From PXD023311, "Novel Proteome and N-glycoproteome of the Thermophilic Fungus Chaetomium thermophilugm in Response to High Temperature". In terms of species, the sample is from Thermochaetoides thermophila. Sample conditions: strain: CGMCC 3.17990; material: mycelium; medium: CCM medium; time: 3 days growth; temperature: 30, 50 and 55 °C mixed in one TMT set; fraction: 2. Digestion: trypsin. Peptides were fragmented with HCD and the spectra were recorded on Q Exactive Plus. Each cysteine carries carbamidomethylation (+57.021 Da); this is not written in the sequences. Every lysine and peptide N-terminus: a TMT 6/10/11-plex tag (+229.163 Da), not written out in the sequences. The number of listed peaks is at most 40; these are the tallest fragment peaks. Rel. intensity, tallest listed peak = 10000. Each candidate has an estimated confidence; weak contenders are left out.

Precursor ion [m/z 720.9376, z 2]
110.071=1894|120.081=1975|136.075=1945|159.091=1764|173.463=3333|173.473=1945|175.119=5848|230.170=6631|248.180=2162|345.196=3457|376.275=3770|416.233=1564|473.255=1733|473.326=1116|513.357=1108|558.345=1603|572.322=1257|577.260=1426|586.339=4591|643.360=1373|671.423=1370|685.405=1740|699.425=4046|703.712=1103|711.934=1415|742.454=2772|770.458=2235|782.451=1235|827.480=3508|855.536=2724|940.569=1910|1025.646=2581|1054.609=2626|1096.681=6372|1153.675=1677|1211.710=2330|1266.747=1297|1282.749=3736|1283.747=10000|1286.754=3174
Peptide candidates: {"DAGLIAGLNVLR": "99%"}
Formula: C61[13C]4H114N17[15N]O18; Calculated monoisotopic mass: 1439.8663 Da; Mass error: -3.9 ppm; Explained intensity: 55%; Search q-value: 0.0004; From protein: Heat shock protein 70-like protein (CTHT_0007430, G0RYP6); Protein's organism: Chaetomium thermophilum; Order not shown by the fragments: none
Annotated peaks: 175.119 [y1]; 230.170 [whole tag]; 345.196 [b1]; 416.233 [b2]; 473.255 [b3]; 558.345 [a4]; 586.339 [b4]; 671.423 [y6]; 699.425 [b5]; 711.934 [parent-H2O++]; 742.454 [y7]; 770.458 [b6]; 827.480 [b7]; 855.536 [y8]; 940.569 [b8]; 1025.646 [y10]; 1054.609 [b9]; 1096.681 [y11]; 1153.675 [b10]; 1266.747 [b11]